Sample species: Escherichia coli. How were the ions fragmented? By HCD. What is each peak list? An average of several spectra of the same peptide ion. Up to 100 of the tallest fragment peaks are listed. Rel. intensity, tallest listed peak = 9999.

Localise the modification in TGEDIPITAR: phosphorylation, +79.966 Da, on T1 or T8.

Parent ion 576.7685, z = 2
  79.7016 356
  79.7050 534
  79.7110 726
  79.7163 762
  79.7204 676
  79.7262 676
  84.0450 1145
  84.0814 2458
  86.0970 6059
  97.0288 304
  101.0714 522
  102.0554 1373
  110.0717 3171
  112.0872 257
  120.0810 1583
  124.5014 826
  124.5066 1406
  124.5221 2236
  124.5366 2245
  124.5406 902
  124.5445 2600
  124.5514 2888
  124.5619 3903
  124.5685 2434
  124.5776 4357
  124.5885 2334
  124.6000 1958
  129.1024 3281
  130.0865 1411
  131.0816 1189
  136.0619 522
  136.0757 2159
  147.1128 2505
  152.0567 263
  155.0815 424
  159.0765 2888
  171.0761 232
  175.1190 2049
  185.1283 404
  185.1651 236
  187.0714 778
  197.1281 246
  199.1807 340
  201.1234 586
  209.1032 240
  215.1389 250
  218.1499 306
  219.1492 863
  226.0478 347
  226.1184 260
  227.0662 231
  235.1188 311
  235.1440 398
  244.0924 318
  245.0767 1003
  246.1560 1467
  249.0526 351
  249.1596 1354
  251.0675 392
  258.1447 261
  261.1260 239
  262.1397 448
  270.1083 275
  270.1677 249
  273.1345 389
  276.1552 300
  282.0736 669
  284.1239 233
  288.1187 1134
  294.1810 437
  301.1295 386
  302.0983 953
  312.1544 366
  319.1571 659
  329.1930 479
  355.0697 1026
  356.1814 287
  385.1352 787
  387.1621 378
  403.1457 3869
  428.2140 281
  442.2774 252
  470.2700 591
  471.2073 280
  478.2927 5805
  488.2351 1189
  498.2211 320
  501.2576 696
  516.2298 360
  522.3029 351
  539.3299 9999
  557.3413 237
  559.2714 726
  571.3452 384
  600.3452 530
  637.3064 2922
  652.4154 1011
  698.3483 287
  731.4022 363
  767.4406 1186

The location is T8: TGEDIPIT[Phospho]AR. Agreement with b2+ at 159.0765, b4+ at 403.1457 and y5+ at 637.3064 is found for T8 but not for T1.

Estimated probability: 0.99
Fragment assignments: 539.3299: y5-H3PO4+, 86.0970: imm(L/I), 403.1457: b4+, 637.3064: y5+, 159.0765: b2+, 175.1190: y1+, 246.1560: y2+, 102.0554: imm(E), 131.0816: a2+, 488.2351: a5+, 767.4406: y7-H3PO4+, 84.0450: imm(E-H2O), 288.1187: b3+, 652.4154: y6-H3PO4+, 302.0983: int(GED), 385.1352: b4-H2O+, 319.1571: y5++, 329.1930: y3-H3PO4+, 516.2298: b5+, 498.2211: b5-H2O+, 270.1083: b3-H2O+, 112.0872: imm(R-NH3), 442.2774: y4-H3PO4+, 270.1677: y5-H3PO4++